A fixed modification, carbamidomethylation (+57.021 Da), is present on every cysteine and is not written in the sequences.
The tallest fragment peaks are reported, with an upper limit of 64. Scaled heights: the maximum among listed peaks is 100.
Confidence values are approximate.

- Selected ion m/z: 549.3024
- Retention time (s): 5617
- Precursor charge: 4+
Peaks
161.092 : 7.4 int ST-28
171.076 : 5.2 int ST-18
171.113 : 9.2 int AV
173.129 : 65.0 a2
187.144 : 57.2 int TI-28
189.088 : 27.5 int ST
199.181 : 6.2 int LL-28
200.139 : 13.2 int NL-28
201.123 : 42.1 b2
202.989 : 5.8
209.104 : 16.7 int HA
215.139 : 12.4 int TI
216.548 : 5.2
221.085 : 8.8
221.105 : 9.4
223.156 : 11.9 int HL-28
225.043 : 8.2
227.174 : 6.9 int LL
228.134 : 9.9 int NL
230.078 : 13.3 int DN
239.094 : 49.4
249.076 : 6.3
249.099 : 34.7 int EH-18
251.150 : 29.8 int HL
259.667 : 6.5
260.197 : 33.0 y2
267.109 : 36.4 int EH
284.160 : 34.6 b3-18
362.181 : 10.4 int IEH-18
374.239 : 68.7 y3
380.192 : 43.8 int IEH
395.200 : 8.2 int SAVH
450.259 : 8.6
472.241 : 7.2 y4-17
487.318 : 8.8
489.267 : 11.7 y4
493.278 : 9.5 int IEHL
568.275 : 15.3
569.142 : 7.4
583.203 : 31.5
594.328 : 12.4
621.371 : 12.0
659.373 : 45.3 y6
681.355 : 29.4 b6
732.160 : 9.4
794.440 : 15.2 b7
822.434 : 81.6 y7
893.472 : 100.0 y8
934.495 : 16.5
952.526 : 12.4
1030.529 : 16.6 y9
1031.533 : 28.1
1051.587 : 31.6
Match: ISTIEHLLSAVHAYGIDNLK - secure, 99%
Chemical formula: C99H160N26O30 | Precursor error: +0.5 ppm | Explained intensity: 76% | Bond coverage: 10 of 19 | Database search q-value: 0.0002 | Source protein: UDP-3-O-acyl-N-acetylglucosamine deacetylase (lpxC, O25692) | Location: 70-89 | Residues whose order the peaks leave open: I1-S2, T3-H6, L8-V11, G15-I16, L19-K20

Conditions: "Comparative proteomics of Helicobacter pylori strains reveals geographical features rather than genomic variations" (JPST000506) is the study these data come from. The sample: organism: Helicobacter pylori. The protease here was trypsin.